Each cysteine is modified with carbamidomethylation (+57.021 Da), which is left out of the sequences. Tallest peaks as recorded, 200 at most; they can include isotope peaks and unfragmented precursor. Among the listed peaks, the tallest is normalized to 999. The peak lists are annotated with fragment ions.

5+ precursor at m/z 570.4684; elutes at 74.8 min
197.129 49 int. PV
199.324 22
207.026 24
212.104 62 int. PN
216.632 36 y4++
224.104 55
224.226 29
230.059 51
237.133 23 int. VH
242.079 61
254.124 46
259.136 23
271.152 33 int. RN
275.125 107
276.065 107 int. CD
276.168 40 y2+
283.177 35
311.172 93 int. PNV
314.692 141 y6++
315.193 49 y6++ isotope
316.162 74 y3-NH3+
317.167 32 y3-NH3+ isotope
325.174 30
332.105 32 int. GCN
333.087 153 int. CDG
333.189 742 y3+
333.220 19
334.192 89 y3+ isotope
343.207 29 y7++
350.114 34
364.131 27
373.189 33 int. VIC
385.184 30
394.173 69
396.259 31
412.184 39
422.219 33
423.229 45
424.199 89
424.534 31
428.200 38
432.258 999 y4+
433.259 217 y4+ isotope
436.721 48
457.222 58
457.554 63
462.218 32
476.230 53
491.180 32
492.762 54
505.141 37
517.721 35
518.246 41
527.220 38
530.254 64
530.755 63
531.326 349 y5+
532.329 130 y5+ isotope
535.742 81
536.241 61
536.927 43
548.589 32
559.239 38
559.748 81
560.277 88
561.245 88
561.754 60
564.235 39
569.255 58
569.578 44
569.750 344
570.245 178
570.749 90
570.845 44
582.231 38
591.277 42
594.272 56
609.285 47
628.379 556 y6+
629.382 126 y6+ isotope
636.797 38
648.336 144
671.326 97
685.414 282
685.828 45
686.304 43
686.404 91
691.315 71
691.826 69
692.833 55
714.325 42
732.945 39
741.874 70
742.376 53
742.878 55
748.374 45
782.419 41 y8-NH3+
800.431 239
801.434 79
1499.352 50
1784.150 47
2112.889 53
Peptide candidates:
#1 AQEAPRNMVHPNVICDGCNGPVVGTR (0.60)

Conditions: The sample: organism: Homo sapiens; material: cell line lysate, R-catcher-enriched proteins; treatment: R-catcher pull-down (N-terminal arginylation binder); extract: whole-protein tryptic digest, high-pH RPLC fractionated; fraction: high-pH fraction 09. Digest: trypsin. Instrument: Q Exactive, HCD.